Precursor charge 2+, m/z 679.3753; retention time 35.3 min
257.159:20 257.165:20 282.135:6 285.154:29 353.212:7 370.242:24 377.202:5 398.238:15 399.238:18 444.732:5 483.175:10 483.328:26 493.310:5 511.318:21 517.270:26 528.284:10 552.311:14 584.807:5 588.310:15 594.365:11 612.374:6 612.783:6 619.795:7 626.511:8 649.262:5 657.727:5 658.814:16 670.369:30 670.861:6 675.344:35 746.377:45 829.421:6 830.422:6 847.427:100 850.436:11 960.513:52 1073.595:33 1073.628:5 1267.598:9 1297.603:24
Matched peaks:
y5: 517.270
y6: 588.310
y7: 675.344
y8: 746.377
y9: 847.427
y10: 960.513
y11: 1073.595
b4: 285.154
b5: 398.238
b6: 511.318
b7: 612.374
y9-H2O: 829.421
b6-H2O: 493.310
b7-H2O: 594.365
a4: 257.159
a5: 370.242
a6: 483.328
precursor-H2O++: 670.369
precursor-NH3++: 670.861
y9-H2O isotope: 830.422
Match: AGGVLLTASAIDGGR
Confidence in the match: very strong
Other contenders: none found
Modifications: none
Elemental formula: C57H100N18O20
Mass error: -0.1 ppm
Explained intensity: 72%
Backbone bonds with an ion: 7 of 14
Neutral mass: 1356.736 Da
Cleavage: one end was not made by the enzyme

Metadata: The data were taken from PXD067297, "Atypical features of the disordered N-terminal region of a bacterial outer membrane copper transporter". Species of origin: Caulobacter vibrioides NA1000. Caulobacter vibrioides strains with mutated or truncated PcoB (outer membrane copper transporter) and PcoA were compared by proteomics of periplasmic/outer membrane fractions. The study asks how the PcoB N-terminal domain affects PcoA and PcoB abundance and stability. Recorded for this sample: strain: NA1000; medium: PYE. Proteins were subjected to digestion with trypsin. These spectra were measured on timsTOF Pro.